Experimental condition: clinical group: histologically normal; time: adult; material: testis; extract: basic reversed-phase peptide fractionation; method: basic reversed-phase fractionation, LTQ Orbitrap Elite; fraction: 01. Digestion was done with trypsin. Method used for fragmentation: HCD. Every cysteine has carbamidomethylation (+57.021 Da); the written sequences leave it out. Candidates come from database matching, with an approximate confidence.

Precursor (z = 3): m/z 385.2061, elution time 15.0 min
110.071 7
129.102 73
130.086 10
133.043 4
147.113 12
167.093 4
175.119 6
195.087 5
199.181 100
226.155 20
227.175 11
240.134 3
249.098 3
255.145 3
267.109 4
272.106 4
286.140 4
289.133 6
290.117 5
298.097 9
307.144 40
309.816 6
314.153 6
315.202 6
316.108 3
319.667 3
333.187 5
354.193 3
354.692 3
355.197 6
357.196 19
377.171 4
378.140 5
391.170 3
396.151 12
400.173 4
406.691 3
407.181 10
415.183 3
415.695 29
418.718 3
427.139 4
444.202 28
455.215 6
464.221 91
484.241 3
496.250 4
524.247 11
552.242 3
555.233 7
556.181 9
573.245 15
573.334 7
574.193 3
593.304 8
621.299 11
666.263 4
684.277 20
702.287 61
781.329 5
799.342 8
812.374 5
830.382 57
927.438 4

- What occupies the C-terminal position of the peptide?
  Lysine, written K.

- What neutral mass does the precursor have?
  The value is 1152.596 Da, the product of (m/z − 1.00728) and 3.

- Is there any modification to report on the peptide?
  No modifications to list.

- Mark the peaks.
  199.181  a2
464.221  y7^2+
129.102  y1-H2O
702.287  y5
830.382  y6
307.144  y2
415.695  y6^2+
444.202  y3
226.155  internal PK
684.277  y5-H2O
573.245  y4
396.151  internal EEH
147.113  y1
621.299  internal PKEEH
524.247  internal KEEH
227.175  b2
407.181  y6-NH3^2+
130.086  y1-NH3
556.181  internal EEHC
298.097  internal HC
110.071  immonium H
555.233  y4-H2O
355.197  internal PKE
309.816  y7^3+
289.133  y2-H2O
455.215  y7-H2O^2+
290.117  y2-NH3
781.329  internal PKEEHC
812.374  y6-H2O
378.140  internal EEH-H2O
927.438  y7
427.139  internal EHC
133.043  immonium C(cam)
267.109  internal EH
249.098  internal EH-H2O
406.691  y6-H2O^2+
484.241  internal PKEE

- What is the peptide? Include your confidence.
  IIPKEEHCK [99%]